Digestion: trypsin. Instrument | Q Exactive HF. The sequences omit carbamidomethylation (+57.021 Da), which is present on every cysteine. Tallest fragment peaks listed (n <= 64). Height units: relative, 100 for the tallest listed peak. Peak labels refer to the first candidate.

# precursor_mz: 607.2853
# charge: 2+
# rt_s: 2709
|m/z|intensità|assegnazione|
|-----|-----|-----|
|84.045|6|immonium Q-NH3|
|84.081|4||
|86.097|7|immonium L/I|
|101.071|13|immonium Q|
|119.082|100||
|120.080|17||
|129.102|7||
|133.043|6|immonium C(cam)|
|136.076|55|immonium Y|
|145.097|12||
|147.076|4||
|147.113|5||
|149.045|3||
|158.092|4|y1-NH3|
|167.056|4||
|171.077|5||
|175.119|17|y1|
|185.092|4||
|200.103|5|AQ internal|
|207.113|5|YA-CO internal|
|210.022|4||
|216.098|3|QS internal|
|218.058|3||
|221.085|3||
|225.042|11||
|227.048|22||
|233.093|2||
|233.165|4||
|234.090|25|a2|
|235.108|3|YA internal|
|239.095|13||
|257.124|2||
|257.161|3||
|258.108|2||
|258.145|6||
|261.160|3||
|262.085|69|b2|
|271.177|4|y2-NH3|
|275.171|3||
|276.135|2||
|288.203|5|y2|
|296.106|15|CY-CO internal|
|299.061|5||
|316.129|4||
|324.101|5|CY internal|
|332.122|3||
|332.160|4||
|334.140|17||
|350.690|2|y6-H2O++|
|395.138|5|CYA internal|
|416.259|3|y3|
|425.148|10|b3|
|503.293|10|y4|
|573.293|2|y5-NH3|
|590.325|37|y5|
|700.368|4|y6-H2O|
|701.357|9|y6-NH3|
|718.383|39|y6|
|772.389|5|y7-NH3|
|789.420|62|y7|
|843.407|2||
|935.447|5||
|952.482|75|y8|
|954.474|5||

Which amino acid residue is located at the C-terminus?
Arginine, written R.

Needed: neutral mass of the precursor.
The value is 1212.556 Da, the product of (m/z − 1.00728) and 2.

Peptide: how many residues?
It has 10 residues.

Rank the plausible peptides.
TCYAQSSQIR
ID confidence: 99%

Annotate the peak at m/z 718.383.
Ion: y6. m/z: 718.383. Corresponds to the last 6 residues (QSSQIR), charge 1+.

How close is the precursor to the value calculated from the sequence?
Theory gives m/z 607.2851; the error is then +0.3 ppm.

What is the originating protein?
Small ribosomal subunit protein eS1 (LOC100808747, C6TLT3), residues 153 to 162; it is shared, with other genes numbering 3.

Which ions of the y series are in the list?
y1, y2, y3, y4, y5, y6, y7 and y8.